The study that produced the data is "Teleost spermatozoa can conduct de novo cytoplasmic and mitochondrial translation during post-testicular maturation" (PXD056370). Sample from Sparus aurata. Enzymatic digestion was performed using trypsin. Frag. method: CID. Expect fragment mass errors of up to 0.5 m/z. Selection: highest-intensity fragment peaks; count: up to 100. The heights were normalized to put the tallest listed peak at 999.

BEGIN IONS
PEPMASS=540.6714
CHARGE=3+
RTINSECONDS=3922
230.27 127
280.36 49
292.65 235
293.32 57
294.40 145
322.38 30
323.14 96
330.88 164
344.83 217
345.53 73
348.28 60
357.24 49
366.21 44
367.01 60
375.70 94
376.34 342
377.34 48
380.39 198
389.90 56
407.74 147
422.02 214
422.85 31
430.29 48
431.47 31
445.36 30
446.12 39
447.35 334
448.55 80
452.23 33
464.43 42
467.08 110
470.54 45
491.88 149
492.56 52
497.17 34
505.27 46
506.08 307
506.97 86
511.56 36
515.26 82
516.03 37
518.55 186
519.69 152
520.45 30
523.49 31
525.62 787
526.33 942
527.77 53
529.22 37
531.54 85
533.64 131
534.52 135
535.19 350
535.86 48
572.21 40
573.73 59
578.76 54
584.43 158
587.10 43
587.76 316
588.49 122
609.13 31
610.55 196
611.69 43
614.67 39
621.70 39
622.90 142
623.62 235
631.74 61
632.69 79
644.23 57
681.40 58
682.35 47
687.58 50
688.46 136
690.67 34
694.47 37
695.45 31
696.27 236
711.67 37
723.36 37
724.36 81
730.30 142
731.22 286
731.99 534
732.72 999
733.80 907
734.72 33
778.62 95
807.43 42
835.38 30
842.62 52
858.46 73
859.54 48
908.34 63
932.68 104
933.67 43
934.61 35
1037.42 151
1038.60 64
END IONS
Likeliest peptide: [TMT6plex]-K[TMT6plex]TPGPAAYK[TMT6plex] (very likely)
Mods: a TMT 6/10/11-plex tag on the N-terminus, a TMT 6/10/11-plex tag on K1 and a TMT 6/10/11-plex tag on K9
Formula: C67[13C]12H129N14[15N]3O18
Cleavages seen: 6 of 8
Protein: Tripartite motif containing 35-30 (cimap1b, A0A671YE86)
Taxon: Sparus aurata
Measured neutral mass: 1618.992 Da
Fragment matches: [(294.40, "b1++"), (344.83, "b2++"), (376.34, "y1+"), (377.34, "y1+ M+1"), (389.90, "y5++"), (422.02, "b4++"), (467.08, "y7++"), (506.08, "b6++"), (587.76, "b1+"), (610.55, "y3+"), (611.69, "y3+ M+1"), (622.90, "b8++"), (681.40, "y4+"), (688.46, "b2+"), (778.62, "y5+"), (842.62, "b4+"), (932.68, "y7+"), (933.67, "y7+ M+1")]